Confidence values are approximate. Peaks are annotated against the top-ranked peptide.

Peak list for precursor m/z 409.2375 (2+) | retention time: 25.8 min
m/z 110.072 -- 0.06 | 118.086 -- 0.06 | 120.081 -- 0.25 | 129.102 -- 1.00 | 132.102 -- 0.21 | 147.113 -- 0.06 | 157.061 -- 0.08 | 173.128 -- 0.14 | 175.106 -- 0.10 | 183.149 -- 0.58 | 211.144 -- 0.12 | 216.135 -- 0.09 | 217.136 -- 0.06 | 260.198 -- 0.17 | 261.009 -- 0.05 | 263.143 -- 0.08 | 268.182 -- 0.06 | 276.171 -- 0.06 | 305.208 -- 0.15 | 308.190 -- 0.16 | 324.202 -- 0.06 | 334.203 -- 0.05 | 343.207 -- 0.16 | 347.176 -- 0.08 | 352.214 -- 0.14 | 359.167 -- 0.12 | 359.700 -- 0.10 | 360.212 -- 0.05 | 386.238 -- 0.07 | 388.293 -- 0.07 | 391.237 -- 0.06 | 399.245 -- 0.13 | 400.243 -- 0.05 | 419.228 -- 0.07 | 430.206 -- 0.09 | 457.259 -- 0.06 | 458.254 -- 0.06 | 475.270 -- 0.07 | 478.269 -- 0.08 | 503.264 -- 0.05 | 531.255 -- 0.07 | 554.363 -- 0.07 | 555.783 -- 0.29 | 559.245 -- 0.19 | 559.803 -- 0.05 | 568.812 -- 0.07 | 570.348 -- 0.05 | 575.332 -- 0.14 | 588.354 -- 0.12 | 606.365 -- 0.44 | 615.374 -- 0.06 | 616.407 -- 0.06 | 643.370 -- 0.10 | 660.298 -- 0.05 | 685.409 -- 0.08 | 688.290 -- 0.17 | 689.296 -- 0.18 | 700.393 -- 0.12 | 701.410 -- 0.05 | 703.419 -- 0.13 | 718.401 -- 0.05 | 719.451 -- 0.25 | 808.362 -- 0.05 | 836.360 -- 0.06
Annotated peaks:
118.086: y1 +V
175.106: y2 +G
419.228: y4 +PF
575.332: y5 +R
703.419: y6 +K
352.214: y6++
399.245: b4
643.370: b6 +PF
700.393: b7 +G
615.374: a6
120.081: imm. F
Call: GGKRPFGV (confident)
Modified residues: none
Precursor error: -0.2 ppm
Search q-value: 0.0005
Protein: Proteasome subunit alpha type-4 (PSMA4, P25789)
Species: Homo sapiens
Measured neutral mass: 816.460 Da
Probable second peptide in the scan: SDRAEEFKKL (3+, m/z 408.22): y1 132.102, y2 260.198, b3 359.167, y3 388.293, b4 430.206, b5 559.245, b6 688.290

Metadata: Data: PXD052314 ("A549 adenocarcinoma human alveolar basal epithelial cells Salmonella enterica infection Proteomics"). The study's record names Escherichia coli and Homo sapiens. Experimental condition: strain: A549; material: cells. Protease: none. The instrument was Orbitrap Exploris 480, and the fragmentation method was HCD.